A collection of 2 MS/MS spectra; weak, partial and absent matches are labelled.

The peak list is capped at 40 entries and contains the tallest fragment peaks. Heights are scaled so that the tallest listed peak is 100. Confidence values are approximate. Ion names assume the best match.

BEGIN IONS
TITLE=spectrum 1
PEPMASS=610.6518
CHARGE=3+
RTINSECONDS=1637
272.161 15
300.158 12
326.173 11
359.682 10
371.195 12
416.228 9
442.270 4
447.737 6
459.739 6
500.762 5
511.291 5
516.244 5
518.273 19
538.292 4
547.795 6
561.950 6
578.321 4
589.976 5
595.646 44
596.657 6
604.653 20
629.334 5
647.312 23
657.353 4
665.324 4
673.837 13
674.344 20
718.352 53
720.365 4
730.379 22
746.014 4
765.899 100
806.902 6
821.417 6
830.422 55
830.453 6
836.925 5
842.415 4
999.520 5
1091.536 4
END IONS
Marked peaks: y4+ at 518.273, y5+ +E at 647.312, y6+ +A at 718.352, y6++ at 359.682, y7++ +L at 416.228, y8++ +S at 459.739, y13++ at 673.837, y14++ +L at 730.379, y15++ +A at 765.899, y16++ +E at 830.422, b2+ +(cam)-LE at 300.158, b3+ +A at 371.195, b10+ at 999.520, b15++ at 806.902, b16++ +A at 842.415, y13-NH3++ at 665.324, y16-H2O++ at 821.417, b9-H2O++ at 447.737, b11-H2O++ at 547.795, a2+ at 272.161, parent-H2O+++ at 604.653, EALK internal at 442.270, y13++ isotope at 674.344
First choice: (cam)-LEALKEGGGSLAEYHAK
ID confidence: leaning, 75%
Not ruled out: none found
Observed mass: 1828.934 Da

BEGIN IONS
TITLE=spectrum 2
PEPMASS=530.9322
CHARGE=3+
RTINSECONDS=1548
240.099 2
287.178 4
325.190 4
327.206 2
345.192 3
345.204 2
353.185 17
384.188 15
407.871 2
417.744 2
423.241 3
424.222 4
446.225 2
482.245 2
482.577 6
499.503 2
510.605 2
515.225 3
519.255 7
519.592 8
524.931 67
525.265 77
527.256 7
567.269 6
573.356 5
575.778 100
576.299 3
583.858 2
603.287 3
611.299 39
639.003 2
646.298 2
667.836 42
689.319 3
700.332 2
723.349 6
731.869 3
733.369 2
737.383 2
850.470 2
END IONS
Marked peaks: y4+ at 573.356, y4++ at 287.178, y8++ at 527.256, y9++ +P at 575.778, y10++ +A at 611.299, y10+++ at 407.871, y11++ +L at 667.836, y12++ +Q at 731.869, y9-NH3++ at 567.269, y12-NH3++ at 723.349, b2-NH3+ at 240.099, b3-NH3+ at 353.185, b4-H2O+ at 423.241, b4-NH3+ at 424.222, b12-NH3++ at 700.332, parent-H2O+++ at 524.931, parent-NH3+++ at 525.265
First choice: QQLAPYSDDLRQ(deam)R
ID confidence: confident, 98%
Not ruled out: none found
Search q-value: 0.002
Observed mass: 1589.775 Da

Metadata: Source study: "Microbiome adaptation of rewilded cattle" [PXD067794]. The sample is from Bos taurus. Recorded for this sample: material: feces; setting: rewilded free-ranging herd, forest and coastal foraging; extract: microbial cell protein, in-gel tryptic digest. Digested with trypsin. Tandem mass spectra were obtained on timsTOF Pro.